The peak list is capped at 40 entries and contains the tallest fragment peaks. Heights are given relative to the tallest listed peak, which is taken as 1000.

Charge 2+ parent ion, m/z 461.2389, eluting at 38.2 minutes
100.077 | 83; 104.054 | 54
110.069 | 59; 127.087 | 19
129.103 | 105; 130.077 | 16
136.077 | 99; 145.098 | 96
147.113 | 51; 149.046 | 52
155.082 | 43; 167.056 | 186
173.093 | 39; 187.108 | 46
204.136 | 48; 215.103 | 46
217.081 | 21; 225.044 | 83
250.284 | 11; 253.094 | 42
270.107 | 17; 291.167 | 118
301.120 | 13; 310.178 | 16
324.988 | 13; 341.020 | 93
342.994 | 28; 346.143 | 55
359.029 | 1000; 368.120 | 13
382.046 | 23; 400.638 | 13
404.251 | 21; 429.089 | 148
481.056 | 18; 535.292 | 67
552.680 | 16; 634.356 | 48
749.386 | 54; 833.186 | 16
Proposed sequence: ATDVMLSGK
How sure: very high, 99%
Modified residues: none | Formula: C38H68N10O14S | Theoretical neutral mass: 920.4637 Da | Explained intensity: 29% | Cleavages seen: 7 of 8 | Protein's organism: Paramecium tetraurelia | Order not fixed by the main ion series: A1-T2
Peak annotations: [(104.054, "M immonium"), (129.103, "y(1)-H2O"), (145.098, "a(2)"), (147.113, "y(1)"), (155.082, "b(2)-H2O"), (173.093, "b(2)"), (187.108, "y(2)-NH3"), (204.136, "y(2)"), (270.107, "b(3)-H2O"), (291.167, "y(3)"), (346.143, "int. DVM"), (404.251, "y(4)"), (535.292, "y(5)"), (634.356, "y(6)"), (749.386, "y(7)")]

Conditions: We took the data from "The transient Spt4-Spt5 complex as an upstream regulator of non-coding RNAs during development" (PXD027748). The biological material was derived from Paramecium tetraurelia. Sample details: material: whole-cell extract; time: beginning of sexual cycle (meiosis); medium: WGP medium, then starved; extract: anti-FLAG immunoprecipitate. Proteins were cut into peptides with trypsin. The experiment used Q Exactive as its mass spectrometer.